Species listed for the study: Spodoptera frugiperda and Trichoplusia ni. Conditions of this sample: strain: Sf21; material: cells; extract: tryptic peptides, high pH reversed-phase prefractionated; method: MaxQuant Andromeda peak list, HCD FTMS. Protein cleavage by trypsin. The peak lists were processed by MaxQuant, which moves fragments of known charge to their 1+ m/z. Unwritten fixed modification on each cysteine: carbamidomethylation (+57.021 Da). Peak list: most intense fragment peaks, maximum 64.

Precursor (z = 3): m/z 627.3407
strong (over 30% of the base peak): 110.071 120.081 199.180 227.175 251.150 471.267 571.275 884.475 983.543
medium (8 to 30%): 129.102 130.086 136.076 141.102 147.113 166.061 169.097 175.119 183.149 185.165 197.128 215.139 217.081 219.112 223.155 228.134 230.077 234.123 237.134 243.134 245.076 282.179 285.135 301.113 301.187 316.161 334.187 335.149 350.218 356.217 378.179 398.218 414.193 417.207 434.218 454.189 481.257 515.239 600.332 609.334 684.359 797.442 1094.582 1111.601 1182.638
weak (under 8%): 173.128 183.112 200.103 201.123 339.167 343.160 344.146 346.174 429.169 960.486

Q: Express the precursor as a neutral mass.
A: By the relation M = (m/z − 1.00728) × 3, M is 1879.000 Da.

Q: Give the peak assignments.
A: 110.07 imm(H), 173.13 internal SL-CO, 175.12 y1+, 183.11 internal SL-H2O, 199.18 a2+, 200.10 internal AQ, 201.12 internal SL, 215.14 internal LE-CO, 223.16 internal IH-CO, 227.18 b2+, 228.13 internal LN, 230.08 internal ND, 237.13 internal HV, 243.13 internal LE, 251.15 internal IH, 301.11 internal NDA, 335.15 y2+, 343.16 internal LND, 350.22 internal IHV, 356.22 b3+, 429.17 internal NDAQ, 434.22 y3+, 571.28 y4+, 684.36 y5+, 797.44 y6+, 884.48 y7+, 983.54 y8+, 1094.58 y9-NH3+, 1111.60 y9+, 1182.64 y10+

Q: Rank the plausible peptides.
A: LLELNDAQVSLIHVCR
Probability correct: 99%

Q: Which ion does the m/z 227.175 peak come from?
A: Ion: b2+. m/z: 227.175. Corresponds to the first 2 residues (LL), charge 1+.

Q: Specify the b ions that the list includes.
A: b2 and b3.